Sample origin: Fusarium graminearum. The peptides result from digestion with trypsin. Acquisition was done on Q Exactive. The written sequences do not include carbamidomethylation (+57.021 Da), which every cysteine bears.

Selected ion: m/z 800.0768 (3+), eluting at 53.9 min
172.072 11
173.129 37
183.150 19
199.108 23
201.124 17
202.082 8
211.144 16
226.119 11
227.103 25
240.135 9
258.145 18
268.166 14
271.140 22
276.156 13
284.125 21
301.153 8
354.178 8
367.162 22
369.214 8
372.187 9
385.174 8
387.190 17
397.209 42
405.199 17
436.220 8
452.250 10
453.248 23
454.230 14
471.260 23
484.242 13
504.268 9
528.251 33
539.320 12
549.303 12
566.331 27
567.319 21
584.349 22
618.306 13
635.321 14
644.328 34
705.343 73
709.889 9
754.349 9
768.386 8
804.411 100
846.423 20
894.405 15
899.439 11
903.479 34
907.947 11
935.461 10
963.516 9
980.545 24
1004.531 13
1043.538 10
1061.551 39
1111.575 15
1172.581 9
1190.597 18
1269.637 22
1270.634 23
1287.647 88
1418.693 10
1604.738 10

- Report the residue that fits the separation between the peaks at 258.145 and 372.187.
  That is a gap of 114.042, so it matches asparagine (N) (residue mass 114.043).

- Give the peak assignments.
  * 276.156 = y2 +EK
* 405.199 = y3 +E
* 504.268 = y4 +V
* 618.306 = y5 +N
* 705.343 = y6 +S
* 804.411 = y7 +V
* 903.479 = y8 +V
* 452.250 = y8++
* 1004.531 = y9 +T
* 1061.551 = y10 +G
* 1190.597 = y11 +E
* 1287.647 = y12 +P
* 644.328 = y12++
* 1418.693 = y13 +M
* 1604.738 = y15 +GE
* 907.947 = y17++ +PL
* 201.124 = b2 +TV
* 258.145 = b3 +G
* 372.187 = b4 +N
* 471.260 = b5 +V
* 584.349 = b6 +L
* 980.545 = b10
* 1111.575 = b11 +M
* 387.190 = y3-H2O
* 1043.538 = y10-H2O
* 1172.581 = y11-H2O
* 1269.637 = y12-H2O
* 1270.634 = y12-NH3
* 635.321 = y12-H2O++
* 899.439 = y17-NH3++
* 240.135 = b3-H2O
* 354.178 = b4-H2O
* 453.248 = b5-H2O
* 454.230 = b5-NH3
* 566.331 = b6-H2O
* 567.319 = b6-NH3
* 963.516 = b10-NH3
* 173.129 = a2
* 172.072 = int(GN)
* 183.150 = int(LP-CO)
* 199.108 = int(PE-CO)
* 202.082 = int(SN)
* 211.144 = int(LP)
* 227.103 = int(PE)
* 268.166 = int(PLG)
* 271.140 = int(VGN)
* 284.125 = int(PEG)
* 301.153 = int(VSN)
* 385.174 = int(PEGT)
* 397.209 = int(PLGE)
* 484.242 = int(PEGTV)
* 528.251 = int(PLGEM)

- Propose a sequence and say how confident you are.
  TVGNVLPLGEMPEGTVVSNVEEK
Match confidence: 99%

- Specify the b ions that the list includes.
  b2, b3, b4, b5, b6, b10 and b11.

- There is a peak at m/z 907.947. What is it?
  For m/z 907.947, the assignment is y17++: the last 17 residues (PLGEMPEGTVVSNVEEK), charge 2+.